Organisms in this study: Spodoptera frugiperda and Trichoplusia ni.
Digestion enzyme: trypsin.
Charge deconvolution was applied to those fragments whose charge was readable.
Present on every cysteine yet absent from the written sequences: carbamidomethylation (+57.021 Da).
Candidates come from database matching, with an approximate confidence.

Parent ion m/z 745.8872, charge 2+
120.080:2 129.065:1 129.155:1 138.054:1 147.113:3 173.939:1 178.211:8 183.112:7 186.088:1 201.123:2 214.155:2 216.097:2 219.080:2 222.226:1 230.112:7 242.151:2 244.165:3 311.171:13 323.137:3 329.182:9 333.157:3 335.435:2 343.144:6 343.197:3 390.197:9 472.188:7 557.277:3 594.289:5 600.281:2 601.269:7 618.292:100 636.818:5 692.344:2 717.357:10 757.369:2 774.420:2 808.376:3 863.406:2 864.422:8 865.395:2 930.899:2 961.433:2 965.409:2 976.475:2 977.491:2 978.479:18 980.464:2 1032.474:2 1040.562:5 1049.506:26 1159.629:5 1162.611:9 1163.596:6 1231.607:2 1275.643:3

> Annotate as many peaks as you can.
y1 (147.113), y3 (390.197), y5 (618.292), y6 (717.357), y7 (864.422), y8 (978.479), y9 (1049.506), y10 (1162.611), b2 (201.123), b3 (329.182), b7 (774.420), y5-H2O (600.281), y5-NH3 (601.269), y8-NH3 (961.433), y9-NH3 (1032.474), y11-H2O 2+ (636.818), b2-H2O (183.112), b3-H2O (311.171), AN internal (186.088), QL-CO internal (214.155), TQ internal (230.112), QL internal (242.151), ANF internal (333.157), PMN internal (343.144), TQL internal (343.197), PMNE internal (472.188), immonium F (120.080)

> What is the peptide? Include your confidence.
VTQLANFVPMNEK
Est. probability: 99%

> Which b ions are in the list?
b2, b3 and b7.

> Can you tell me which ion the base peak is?
Identity of m/z 618.292: y5 - the last 5 residues (PMNEK), charge 1+.

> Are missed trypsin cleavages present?
No, none.

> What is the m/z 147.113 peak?
m/z 147.113: y1, the last residue (K), charge 1+.